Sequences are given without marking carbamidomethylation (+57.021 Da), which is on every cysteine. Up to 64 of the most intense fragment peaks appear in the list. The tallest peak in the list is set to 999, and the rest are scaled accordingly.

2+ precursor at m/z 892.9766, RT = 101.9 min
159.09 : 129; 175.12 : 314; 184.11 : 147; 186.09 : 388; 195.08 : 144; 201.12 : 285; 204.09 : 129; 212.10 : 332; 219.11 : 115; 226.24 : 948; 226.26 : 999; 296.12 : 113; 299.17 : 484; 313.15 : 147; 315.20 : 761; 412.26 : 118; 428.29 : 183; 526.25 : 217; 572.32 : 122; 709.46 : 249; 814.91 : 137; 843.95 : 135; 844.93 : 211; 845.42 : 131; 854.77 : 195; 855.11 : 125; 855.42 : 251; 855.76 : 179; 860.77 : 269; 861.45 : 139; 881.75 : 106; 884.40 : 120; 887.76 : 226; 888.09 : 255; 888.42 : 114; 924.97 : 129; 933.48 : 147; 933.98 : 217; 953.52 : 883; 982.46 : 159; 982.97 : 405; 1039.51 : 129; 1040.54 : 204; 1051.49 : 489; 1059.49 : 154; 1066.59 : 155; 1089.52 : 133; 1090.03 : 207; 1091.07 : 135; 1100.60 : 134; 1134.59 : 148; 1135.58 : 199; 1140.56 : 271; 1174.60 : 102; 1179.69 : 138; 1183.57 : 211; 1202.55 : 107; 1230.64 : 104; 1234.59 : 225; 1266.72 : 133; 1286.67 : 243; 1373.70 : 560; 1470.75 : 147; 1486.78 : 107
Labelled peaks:
315.20	y3 +PAK
428.29	y4 +I
709.46	y7 +PAL
1100.60	y10 +DFE
1286.67	y12 +GE
1373.70	y13 +S
1486.78	y14 +L
186.09	b2 +AN
299.17	b3 +L
412.26	b4 +L
1470.75	b14
201.12	y2-NH3
Proposed sequence: ANLLSGEDFEPALIPAK
How sure: 0.98
Chemical formula: C81H129N19O26
Explained intensity: 24%
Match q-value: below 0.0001
Observed mass: 1783.939 Da

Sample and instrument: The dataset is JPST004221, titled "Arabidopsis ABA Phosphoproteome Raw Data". Species: Arabidopsis thaliana. The sample: strain: Col-0; genotype: wild type; material: root; treatment: abscisic acid (ABA); dose: 50 µM; time: 0 min; extract: phosphopeptide enrichment (HAMMOC). Proteins were proteolysed with trypsin. Setup: Q Exactive, HCD.